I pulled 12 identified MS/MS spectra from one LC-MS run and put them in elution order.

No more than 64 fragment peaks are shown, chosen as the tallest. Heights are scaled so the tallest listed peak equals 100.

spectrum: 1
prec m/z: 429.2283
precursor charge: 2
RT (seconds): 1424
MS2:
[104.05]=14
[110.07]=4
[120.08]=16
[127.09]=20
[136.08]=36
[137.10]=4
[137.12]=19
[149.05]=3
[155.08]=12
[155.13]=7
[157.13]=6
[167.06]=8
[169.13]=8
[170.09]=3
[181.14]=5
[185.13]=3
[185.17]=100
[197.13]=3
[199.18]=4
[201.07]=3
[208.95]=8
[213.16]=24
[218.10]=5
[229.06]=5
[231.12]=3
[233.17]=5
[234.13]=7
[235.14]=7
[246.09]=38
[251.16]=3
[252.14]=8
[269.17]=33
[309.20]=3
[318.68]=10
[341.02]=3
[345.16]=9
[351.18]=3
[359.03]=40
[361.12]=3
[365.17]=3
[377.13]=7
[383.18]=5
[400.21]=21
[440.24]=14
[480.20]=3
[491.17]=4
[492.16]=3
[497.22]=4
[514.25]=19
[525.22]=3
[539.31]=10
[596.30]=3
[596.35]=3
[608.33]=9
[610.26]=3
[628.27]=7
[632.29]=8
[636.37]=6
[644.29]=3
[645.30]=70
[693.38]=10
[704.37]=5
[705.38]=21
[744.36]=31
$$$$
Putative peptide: IVMNMNK[Label:13C(6)15N(2)] [firm]
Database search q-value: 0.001; Observed mass: 856.442 Da
Fragment annotation:
imm(M): 104.05
y1-H2O: 137.12
y1: 155.13
a2: 185.17
b2: 213.16
internal MN-CO: 218.10
internal VM: 231.12
internal MN: 246.09
y2-H2O: 251.16
y2-NH3: 252.14
y2: 269.17
internal VMN: 345.16
internal MNM: 377.13
y3-NH3: 383.18
y3: 400.21
internal MNMN: 491.17
y4-NH3: 497.22
y4: 514.25
y5-NH3: 628.27
y5: 645.30
y6: 744.36

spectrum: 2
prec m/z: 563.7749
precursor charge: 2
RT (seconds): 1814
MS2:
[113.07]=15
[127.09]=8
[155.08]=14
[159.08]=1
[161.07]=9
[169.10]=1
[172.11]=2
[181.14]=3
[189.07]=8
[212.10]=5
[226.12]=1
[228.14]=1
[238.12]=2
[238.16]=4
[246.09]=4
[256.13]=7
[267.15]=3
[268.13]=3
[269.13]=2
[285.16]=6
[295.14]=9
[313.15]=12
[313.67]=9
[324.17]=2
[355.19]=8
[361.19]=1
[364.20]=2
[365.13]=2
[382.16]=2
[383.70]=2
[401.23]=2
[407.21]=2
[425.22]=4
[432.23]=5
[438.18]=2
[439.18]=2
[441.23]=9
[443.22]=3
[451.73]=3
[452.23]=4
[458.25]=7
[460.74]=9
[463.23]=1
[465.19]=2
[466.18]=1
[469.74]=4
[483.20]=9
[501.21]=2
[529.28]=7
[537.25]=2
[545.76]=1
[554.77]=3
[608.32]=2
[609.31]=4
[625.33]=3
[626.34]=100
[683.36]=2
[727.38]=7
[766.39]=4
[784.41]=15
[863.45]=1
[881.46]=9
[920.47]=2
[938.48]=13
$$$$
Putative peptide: GMGPGTPAGYGR[Label:13C(6)] [firm]
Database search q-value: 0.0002; Observed mass: 1125.535 Da
Fragment annotation:
internal GP-CO: 127.09
internal GP: 155.08
internal GT: 159.08
a2: 161.07
internal PA: 169.10
y1: 181.14
b2: 189.07
internal GPG: 212.10
internal PAG: 226.12
internal PGT-H2O: 238.12
y2: 238.16
b3: 246.09
internal PGT: 256.13
internal GPGT: 313.15
y6^2: 313.67
y7-H2O^2: 355.19
y7^2: 364.20
b5-H2O: 382.16
y8-H2O^2: 383.70
y3: 401.23
y9-H2O^2: 432.23
y9^2: 441.23
y4: 458.25
y10-H2O^2: 460.74
y10^2: 469.74
b6-H2O: 483.20
b6: 501.21
y5: 529.28
parent-H2O^2: 554.77
y6-NH3: 609.31
y6: 626.34
y7: 727.38
y8-H2O: 766.39
y8: 784.41
y9-H2O: 863.45
y9: 881.46
y10-H2O: 920.47
y10: 938.48

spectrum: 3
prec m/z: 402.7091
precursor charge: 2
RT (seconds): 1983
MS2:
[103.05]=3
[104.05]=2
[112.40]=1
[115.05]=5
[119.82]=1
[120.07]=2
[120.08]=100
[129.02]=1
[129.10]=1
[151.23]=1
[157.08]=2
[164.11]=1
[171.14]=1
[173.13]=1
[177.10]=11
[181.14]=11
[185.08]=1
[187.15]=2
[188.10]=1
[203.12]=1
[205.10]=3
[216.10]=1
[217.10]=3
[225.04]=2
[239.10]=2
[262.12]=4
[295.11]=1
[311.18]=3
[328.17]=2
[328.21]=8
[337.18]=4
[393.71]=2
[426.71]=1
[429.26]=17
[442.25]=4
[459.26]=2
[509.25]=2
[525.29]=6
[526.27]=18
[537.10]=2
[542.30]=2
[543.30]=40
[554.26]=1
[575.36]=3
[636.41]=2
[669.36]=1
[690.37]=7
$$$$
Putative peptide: GGFNTFR[Label:13C(6)] [firm]
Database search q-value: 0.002; Observed mass: 803.404 Da
Fragment annotation:
b2: 115.05
imm(F): 120.08
y1-NH3: 164.11
internal GF-CO: 177.10
y1: 181.14
internal NT-CO: 188.10
internal GF: 205.10
internal NT: 216.10
b3: 262.12
y2-NH3: 311.18
y2: 328.21
y5-NH3^2: 337.18
parent-H2O^2: 393.71
y3: 429.26
y4-H2O: 525.29
y4-NH3: 526.27
y4: 543.30
y5: 690.37

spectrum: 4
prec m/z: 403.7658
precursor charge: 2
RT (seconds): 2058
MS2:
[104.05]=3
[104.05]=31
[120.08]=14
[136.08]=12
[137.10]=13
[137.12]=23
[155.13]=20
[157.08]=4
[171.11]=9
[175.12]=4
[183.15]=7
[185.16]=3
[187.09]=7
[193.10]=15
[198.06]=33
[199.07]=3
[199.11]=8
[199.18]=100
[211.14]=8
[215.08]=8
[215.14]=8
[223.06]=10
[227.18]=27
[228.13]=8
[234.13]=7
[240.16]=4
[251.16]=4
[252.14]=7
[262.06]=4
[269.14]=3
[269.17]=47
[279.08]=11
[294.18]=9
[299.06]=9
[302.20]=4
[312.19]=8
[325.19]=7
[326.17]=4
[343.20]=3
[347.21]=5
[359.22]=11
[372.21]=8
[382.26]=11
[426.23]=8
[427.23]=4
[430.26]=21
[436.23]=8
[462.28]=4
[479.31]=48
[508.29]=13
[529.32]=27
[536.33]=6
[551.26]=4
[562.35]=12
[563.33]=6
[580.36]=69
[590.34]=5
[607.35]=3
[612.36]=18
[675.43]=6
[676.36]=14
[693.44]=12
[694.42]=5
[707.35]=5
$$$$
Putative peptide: IITPLNK[Label:13C(6)15N(2)] [firm]
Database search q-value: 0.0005; Observed mass: 805.517 Da
Fragment annotation:
y1-H2O: 137.12
y1: 155.13
internal TP-CO: 171.11
internal PL-CO: 183.15
internal TP: 199.11
a2: 199.18
internal PL: 211.14
internal IT: 215.14
b2: 227.18
internal LN: 228.13
y4^2: 240.16
y2-H2O: 251.16
y2-NH3: 252.14
y2: 269.17
internal ITP-H2O: 294.18
internal ITP: 312.19
internal PLN: 325.19
y3: 382.26
internal TPLN: 426.23
y4-NH3: 462.28
y4: 479.31
y5-H2O: 562.35
y5-NH3: 563.33
y5: 580.36
y6-H2O: 675.43
y6: 693.44

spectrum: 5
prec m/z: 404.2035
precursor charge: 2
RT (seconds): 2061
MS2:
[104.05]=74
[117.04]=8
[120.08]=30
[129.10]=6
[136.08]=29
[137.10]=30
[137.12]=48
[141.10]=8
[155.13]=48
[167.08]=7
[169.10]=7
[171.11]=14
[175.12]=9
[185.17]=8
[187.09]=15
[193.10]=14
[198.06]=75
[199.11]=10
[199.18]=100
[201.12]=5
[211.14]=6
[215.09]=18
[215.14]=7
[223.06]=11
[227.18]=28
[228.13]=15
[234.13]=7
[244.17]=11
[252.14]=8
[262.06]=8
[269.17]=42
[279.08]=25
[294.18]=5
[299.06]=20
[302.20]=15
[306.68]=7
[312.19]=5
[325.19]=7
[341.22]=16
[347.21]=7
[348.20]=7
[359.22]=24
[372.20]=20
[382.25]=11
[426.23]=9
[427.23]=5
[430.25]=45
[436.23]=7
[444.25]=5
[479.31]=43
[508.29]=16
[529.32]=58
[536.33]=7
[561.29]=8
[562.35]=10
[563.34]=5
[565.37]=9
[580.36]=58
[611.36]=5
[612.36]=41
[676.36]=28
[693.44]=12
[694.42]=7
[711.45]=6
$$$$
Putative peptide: MM[Oxidation]VAGFK[Label:13C(6)15N(2)] [good]
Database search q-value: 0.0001; Observed mass: 806.392 Da
Fragment annotation:
imm(M): 104.05
imm(F): 120.08
y1-H2O: 137.12
y1: 155.13
b2-CH4SO: 215.09
internal VAG: 228.13
b2: 279.08
y2: 302.20
y3: 359.22
parent-CH4SO^2: 372.20
y4: 430.25
y5: 529.32
y6-CH4SO: 612.36
y6: 676.36

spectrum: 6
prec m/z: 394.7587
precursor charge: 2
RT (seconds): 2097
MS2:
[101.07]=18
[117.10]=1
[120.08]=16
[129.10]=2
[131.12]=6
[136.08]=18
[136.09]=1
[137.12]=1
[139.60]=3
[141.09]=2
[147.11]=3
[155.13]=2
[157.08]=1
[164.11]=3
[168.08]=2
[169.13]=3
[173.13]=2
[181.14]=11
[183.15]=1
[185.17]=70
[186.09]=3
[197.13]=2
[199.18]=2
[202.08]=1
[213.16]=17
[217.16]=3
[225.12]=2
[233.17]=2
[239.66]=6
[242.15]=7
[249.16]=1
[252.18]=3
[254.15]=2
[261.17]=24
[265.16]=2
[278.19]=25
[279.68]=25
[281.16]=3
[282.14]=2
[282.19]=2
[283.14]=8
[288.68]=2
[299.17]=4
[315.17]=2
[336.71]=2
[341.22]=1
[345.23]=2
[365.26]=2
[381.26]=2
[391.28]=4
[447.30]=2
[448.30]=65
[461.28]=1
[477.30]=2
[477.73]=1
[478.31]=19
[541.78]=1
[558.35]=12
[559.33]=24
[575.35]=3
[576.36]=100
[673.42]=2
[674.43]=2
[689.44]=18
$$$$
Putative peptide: VLQGLPR[Label:13C(6)] [firm]
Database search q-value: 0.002; Observed mass: 787.503 Da
Fragment annotation:
imm(Q): 101.07
y1-NH3: 164.11
y1: 181.14
a2: 185.17
internal QG: 186.09
b2: 213.16
internal LQ: 242.15
y2-NH3: 261.17
y2: 278.19
y5^2: 288.68
internal LQG: 299.17
y6-NH3^2: 336.71
b3: 341.22
y6^2: 345.23
y3: 391.28
y4: 448.30
y5-NH3: 559.33
y5: 576.36
y6: 689.44

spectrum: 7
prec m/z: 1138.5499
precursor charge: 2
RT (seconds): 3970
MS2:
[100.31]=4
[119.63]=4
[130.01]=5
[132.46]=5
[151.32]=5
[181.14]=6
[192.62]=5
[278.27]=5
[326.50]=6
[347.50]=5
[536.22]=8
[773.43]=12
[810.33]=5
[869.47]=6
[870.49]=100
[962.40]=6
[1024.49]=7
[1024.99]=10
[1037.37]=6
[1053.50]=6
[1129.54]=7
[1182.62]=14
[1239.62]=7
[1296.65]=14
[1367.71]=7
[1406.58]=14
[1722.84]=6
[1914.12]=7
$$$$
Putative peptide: GGGGPGGGGPGGGSAGGPSQPPGGGGPGIR[Label:13C(6)] [good]
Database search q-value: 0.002; Observed mass: 2275.085 Da
Fragment annotation:
y1: 181.14
b9-H2O: 536.22
y9: 773.43
y10: 870.49
b15-H2O: 962.40
y26^2: 1024.49
y26^2 isotope: 1024.99
parent-H2O^2: 1129.54
y13: 1182.62
y14: 1239.62
y15: 1296.65
y16: 1367.71
b20: 1406.58
y21: 1722.84

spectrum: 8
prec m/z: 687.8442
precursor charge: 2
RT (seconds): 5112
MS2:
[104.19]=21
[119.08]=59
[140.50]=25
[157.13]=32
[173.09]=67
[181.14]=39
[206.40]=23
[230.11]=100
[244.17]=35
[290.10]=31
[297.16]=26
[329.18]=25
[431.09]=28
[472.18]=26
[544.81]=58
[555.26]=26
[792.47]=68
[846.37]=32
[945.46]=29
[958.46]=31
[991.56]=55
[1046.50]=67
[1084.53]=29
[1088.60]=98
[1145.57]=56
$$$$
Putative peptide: TQVTVQYMQDR[Label:13C(6)] [firm]
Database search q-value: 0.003; Observed mass: 1373.674 Da
Fragment annotation:
y1: 181.14
b2: 230.11
b3: 329.18
y4: 555.26
y6: 846.37
y7: 945.46
y8: 1046.50
y9: 1145.57

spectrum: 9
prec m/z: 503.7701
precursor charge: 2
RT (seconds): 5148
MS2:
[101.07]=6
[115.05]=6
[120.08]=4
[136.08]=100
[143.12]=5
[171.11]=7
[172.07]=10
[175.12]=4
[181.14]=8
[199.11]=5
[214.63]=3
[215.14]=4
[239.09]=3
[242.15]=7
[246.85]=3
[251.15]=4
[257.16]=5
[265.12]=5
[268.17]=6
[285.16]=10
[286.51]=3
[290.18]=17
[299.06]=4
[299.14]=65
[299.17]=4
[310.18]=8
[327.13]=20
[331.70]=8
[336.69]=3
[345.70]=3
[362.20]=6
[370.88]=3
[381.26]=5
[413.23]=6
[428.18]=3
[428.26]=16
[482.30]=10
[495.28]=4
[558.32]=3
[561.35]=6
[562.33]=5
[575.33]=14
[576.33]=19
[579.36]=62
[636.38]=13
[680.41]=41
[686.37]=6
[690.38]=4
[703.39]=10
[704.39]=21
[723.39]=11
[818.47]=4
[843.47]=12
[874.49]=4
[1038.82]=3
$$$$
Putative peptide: YYTPTISR[Label:13C(6)] [firm]
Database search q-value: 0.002; Observed mass: 1005.526 Da
Fragment annotation:
imm(Y): 136.08
internal TP-CO: 171.11
y1: 181.14
internal TP: 199.11
internal TI: 215.14
y2-NH3: 251.15
internal YT: 265.12
y2: 268.17
y5^2: 290.18
a2: 299.14
b2: 327.13
y6-H2O^2: 331.70
y3: 381.26
y7-H2O^2: 413.23
b3: 428.18
y4: 482.30
y5-H2O: 561.35
y5-NH3: 562.33
y5: 579.36
y6: 680.41
y7: 843.47

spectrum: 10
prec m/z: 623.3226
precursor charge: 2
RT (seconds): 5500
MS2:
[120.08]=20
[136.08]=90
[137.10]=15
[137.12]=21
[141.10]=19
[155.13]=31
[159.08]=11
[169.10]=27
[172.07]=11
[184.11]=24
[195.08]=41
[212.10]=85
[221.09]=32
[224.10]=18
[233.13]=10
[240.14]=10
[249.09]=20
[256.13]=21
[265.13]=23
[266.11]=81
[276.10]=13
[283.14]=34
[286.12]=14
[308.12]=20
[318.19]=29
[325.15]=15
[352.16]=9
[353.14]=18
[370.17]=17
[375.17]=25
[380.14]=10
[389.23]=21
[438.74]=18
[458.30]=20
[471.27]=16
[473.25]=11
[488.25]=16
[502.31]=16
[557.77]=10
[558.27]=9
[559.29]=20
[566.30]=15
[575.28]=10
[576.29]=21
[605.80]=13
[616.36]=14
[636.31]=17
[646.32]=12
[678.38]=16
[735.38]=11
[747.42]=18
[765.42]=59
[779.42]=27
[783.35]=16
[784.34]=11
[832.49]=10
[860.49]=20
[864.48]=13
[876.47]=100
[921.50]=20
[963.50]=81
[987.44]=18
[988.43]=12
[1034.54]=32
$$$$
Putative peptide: NPASPYNLAYK[Label:13C(6)15N(2)] [firm]
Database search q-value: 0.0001; Observed mass: 1244.631 Da
Fragment annotation:
imm(Y): 136.08
y1-H2O: 137.12
internal PA-CO: 141.10
y1: 155.13
internal AS: 159.08
internal PA: 169.10
a2: 184.11
b2-NH3: 195.08
b2: 212.10
internal PAS: 256.13
b3-H2O: 265.13
b3-NH3: 266.11
b3: 283.14
y2: 318.19
b4-H2O: 352.16
b4-NH3: 353.14
b4: 370.17
internal PYN: 375.17
y3: 389.23
y7^2: 438.74
y8-H2O^2: 473.25
internal PYNL: 488.25
y4: 502.31
internal PYNLA: 559.29
y10^2: 566.30
y5: 616.36
y6: 779.42
y7: 876.47
y8: 963.50
y9: 1034.54

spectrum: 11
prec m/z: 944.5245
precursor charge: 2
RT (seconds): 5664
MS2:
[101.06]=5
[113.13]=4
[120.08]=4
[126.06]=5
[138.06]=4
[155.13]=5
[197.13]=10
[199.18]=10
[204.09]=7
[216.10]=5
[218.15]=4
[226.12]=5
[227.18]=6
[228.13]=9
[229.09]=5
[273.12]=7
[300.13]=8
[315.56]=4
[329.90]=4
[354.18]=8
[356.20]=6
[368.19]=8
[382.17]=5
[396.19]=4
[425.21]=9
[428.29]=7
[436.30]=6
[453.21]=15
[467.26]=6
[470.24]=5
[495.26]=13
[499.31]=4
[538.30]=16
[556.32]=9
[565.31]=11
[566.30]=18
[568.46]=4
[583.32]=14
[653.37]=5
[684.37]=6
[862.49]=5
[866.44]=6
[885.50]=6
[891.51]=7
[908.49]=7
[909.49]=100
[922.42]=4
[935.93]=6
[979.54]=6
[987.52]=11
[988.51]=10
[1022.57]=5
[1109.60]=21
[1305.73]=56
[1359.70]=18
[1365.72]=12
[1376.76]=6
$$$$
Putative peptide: LGLGGNAPVSIPQQSQSVK[Label:13C(6)15N(2)] [good]
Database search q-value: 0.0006; Observed mass: 1887.034 Da
Fragment annotation:
y1: 155.13
internal PV: 197.13
internal QS: 216.10
internal PQ: 226.12
internal GLG: 228.13
internal GGN: 229.09
internal GGNA: 300.13
internal PQQ: 354.18
internal IPQQ: 467.26
b6-NH3: 495.26
y5-H2O: 538.30
y5: 556.32
b7-H2O: 565.31
b7-NH3: 566.30
b7: 583.32
y12^2: 653.37
y6: 684.37
y8: 909.49
b11: 979.54
y9: 1022.57
y10: 1109.60
y12: 1305.73
y13: 1376.76

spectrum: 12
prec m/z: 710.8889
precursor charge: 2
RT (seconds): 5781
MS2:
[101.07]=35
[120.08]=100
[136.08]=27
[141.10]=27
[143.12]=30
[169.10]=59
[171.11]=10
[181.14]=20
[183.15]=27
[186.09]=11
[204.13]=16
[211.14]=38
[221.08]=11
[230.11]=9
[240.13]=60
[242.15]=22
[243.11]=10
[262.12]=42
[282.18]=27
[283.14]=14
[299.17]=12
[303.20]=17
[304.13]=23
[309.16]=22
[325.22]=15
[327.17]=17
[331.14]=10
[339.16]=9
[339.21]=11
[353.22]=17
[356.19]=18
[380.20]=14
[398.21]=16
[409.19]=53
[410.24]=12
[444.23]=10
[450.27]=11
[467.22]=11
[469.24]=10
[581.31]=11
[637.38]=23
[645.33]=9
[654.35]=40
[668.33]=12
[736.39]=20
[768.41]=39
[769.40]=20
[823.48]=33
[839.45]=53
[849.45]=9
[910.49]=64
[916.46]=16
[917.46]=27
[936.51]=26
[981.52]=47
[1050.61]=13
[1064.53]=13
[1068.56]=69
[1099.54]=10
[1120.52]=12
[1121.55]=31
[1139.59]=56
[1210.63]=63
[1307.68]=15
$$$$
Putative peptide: IPAASAAAMNLASAR[Label:13C(6)] [firm]
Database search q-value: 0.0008; Observed mass: 1419.763 Da
Fragment annotation:
y1: 181.14
a2: 183.15
b2: 211.14
internal AAS: 230.11
internal PAA: 240.13
b3: 282.18
internal NLA: 299.17
a4: 325.22
internal PAAS: 327.17
y3: 339.21
b4: 353.22
y4: 410.24
y6: 637.38
y14^2: 654.35
y7: 768.41
y8: 839.45
y9: 910.49
y10: 981.52
y11: 1068.56
y12: 1139.59
y13: 1210.63
y14: 1307.68

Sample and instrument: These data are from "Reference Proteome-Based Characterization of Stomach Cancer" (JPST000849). The biological source of the sample is Homo sapiens. The proteins underwent trypsin digestion. For these measurements the instrument was Q Exactive and fragmentation was done by HCD.